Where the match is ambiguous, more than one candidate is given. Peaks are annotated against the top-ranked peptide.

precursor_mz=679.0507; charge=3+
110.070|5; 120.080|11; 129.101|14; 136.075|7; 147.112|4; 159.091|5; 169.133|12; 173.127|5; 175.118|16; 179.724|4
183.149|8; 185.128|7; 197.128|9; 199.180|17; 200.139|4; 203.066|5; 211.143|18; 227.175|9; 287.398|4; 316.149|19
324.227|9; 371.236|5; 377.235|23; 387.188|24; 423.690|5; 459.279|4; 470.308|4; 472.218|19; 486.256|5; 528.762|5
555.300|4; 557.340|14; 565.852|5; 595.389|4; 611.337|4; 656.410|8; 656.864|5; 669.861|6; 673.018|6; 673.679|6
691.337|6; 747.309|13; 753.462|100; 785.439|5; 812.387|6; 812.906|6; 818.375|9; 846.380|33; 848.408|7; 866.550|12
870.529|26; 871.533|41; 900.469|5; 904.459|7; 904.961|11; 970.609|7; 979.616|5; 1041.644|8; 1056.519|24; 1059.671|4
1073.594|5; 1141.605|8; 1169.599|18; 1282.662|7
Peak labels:
- 169.133: internal-VP-CO
- 175.118: y1
- 183.149: internal-PL-CO
- 197.128: internal-VP
- 199.180: internal-LI-CO
- 211.143: internal-PL
- 227.175: internal-LI
- 324.227: internal-PLI
- 371.236: y3
- 377.235: y7^2
- 423.690: b8^2
- 470.308: y4
- 472.218: b4
- 528.762: b10^2
- 557.340: y5
- 595.389: y11^2
- 656.410: y6
- 747.309: b7
- 753.462: y7
- 846.380: b8
- 866.550: y8
- 979.616: y9
- 1056.519: b10
- 1141.605: a11
- 1169.599: b11
- 1282.662: b12
ID: AREDSGMVPLIIPVSVPVR [almost certain]
Chemical formula: C90H155N25O26S | Calculated monoisotopic mass: 2034.1296 Da | Cleavages seen: 11 of 18 | Species: Homo sapiens | Stretches of unproven order: A1-D4, S5-M7, P9-L10, P17-V18
Probably co-isolated: SDLAVPSELALLK/2 at m/z 678.39, with y1 147.112, b2 203.066, b3 316.149, b4 387.188, b5 486.256, y8 870.529

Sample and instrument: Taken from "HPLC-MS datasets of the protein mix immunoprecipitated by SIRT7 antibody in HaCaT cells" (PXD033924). Sample species: Homo sapiens. Experimental condition: strain: HaCaT; material: keratinocyte cell lysate; medium: DMEM with 10% fetal bovine serum. Digest: trypsin. The instrument was Orbitrap Fusion, and the fragmentation method was HCD.